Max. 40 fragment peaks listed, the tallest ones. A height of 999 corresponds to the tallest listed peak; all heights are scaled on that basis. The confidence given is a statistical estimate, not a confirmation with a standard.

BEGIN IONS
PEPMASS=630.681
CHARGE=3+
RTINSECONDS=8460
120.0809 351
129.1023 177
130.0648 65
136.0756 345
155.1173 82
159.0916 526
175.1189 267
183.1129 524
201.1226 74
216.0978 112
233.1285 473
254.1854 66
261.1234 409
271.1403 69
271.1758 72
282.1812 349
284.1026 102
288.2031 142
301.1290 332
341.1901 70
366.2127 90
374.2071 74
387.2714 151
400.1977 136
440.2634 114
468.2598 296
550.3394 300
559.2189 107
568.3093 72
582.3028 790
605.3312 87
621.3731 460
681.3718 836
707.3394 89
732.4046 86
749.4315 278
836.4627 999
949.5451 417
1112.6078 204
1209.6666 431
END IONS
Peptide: [+26.0157]-VGVWNVPYISQAYVIR
Reliability: 85%
Theoretical neutral mass: 1889.0200 Da
Source protein: Multifunctional procollagen lysine hydroxylase and glycosyltransferase LH3 (PLOD3, O60568)
Residues: 453-468
Organism: Homo sapiens
Measured neutral mass: 1889.021 Da
Matched peaks:
m/z 136.0756: Imm-Y
m/z 155.1173: a2
m/z 159.0916: Imm-W
m/z 175.1189: y1
m/z 183.1129: b2
m/z 201.1226: int(IS)
m/z 216.0978: int(SQ)
m/z 233.1285: int(PY-CO)
m/z 254.1854: a3
m/z 261.1234: int(PY)
m/z 271.1758: y2-NH3
m/z 282.1812: b3
m/z 288.2031: y2
m/z 301.1290: int(WN)
m/z 374.2071: int(PYI)
m/z 387.2714: y3
m/z 400.1977: int(VWN)
m/z 440.2634: a4
m/z 468.2598: b4
m/z 550.3394: y4
m/z 582.3028: b5
m/z 605.3312: y10++
m/z 621.3731: y5
m/z 681.3718: b6
m/z 732.4046: y6-NH3
m/z 749.4315: y6
m/z 836.4627: y7
m/z 949.5451: y8
m/z 1112.6078: y9
m/z 1209.6666: y10

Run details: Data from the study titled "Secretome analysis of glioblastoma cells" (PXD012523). Sample source (organism): Homo sapiens. The digest was prepared with trypsin. MS2 spectra: HCD, acquired on Q Exactive.